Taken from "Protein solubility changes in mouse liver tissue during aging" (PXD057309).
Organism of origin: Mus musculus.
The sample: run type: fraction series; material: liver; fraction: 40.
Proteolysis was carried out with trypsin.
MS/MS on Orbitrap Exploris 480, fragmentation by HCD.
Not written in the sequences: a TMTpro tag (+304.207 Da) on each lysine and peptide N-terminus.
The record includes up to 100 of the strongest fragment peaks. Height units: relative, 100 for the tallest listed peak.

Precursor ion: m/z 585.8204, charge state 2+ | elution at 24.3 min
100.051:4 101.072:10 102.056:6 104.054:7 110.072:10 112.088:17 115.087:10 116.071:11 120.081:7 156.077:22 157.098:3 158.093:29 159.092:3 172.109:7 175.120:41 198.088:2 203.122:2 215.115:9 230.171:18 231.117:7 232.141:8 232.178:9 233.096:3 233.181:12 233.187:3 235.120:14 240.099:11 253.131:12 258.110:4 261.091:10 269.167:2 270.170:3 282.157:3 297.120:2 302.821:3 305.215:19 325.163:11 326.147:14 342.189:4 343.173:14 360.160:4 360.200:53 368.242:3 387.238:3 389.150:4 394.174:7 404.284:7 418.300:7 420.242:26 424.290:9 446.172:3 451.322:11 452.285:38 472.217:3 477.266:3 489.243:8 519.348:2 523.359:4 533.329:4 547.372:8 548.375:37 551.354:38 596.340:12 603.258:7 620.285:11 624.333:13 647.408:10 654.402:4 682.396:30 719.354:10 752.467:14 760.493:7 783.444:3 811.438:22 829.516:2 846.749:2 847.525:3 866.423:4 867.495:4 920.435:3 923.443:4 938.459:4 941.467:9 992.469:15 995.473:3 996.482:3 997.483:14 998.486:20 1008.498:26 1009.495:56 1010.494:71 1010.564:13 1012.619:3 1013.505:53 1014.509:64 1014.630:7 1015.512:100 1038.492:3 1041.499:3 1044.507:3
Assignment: FVMEQGR
Confidence: secure
Mass error: +6.4 ppm
Share of listed intensity explained: 32%
Backbone bonds with an ion: 6 of 6
Protein match: Fructose-1,6-bisphosphatase 1 (Fbp1, Q9QXD6)
Species: Mus musculus
Neutral mass: 1169.626 Da
Residues whose order the peaks leave open: none
Fragment assignments:
- y1, 175.12
- y2, 232.14
- y3, 360.20
- y4, 489.24
- y5, 620.29
- y6, 719.35
- b1, 452.29
- b2, 551.35
- b3, 682.40
- b4, 811.44
- y1-NH3, 158.09
- y2-NH3, 215.12
- y3-H2O, 342.19
- y3-NH3, 343.17
- y4-NH3, 472.22
- y5-NH3, 603.26
- a1, 424.29
- a2, 523.36
- a3, 654.40
- a4, 783.44
- VME internal, 360.16
- MEQ internal, 389.15
- MEQG internal, 446.17
- imm(Q), 101.07
- imm(E), 102.06
- imm(M), 104.05
- imm(R-NH3), 112.09
- imm(F), 120.08
- tag ion, 305.22